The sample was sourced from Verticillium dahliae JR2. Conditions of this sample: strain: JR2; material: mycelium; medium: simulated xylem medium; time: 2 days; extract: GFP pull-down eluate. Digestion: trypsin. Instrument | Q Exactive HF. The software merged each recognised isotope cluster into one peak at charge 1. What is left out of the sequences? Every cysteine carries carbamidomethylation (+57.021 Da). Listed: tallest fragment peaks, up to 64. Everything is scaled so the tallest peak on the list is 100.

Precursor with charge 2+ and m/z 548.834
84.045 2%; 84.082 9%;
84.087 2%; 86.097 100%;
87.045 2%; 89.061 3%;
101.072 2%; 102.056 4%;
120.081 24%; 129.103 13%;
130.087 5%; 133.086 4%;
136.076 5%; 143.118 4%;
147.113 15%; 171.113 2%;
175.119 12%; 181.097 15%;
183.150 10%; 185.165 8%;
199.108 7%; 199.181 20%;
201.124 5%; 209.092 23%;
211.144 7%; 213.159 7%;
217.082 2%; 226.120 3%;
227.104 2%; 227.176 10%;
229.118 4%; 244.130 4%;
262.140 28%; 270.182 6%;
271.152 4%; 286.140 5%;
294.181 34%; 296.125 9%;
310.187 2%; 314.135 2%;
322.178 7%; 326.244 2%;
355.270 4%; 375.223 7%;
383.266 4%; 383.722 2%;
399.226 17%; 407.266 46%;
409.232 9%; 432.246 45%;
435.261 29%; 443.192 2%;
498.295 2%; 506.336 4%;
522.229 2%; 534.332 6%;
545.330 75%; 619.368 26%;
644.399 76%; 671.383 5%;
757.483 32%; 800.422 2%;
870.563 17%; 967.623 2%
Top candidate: EPLLVLGLDK
Confidence: 99%
PTMs: none; Chemical formula: C51H89N11O15; Theoretical neutral mass: 1095.6540 Da; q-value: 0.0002; Protein: 40S ribosomal protein S16 (BJF96_g1881, A0A2J8CCU4); Protein positions: 50-59; Protein's organism: Verticillium dahliae; Neutral mass: 1095.653 Da; Order not fixed by the main ion series: none
What each peak is:
mz,ion
147.113,y1
262.140,y2
375.223,y3
432.246,y4
545.330,y5
644.399,y6
757.483,y7
870.563,y8
967.623,y9
227.104,b2
129.103,y1-18
130.087,y1-17
244.130,y2-18
209.092,b2-18
322.178,b3-18
435.261,b4-18
534.332,b5-18
102.056,a1
199.108,a2
143.118,internal LG-28
171.113,internal LG
183.150,internal PL-28
185.165,internal LV-28
199.181,internal LL-28
201.124,internal LD-28
211.144,internal PL
213.159,internal LV
227.176,internal LL
229.118,internal LD
270.182,internal VLG
286.140,internal GLD
326.244,internal LLV
383.266,internal LVLG
399.226,internal LGLD
84.045,immonium E-18
84.082,immonium K-17
86.097,immonium L/I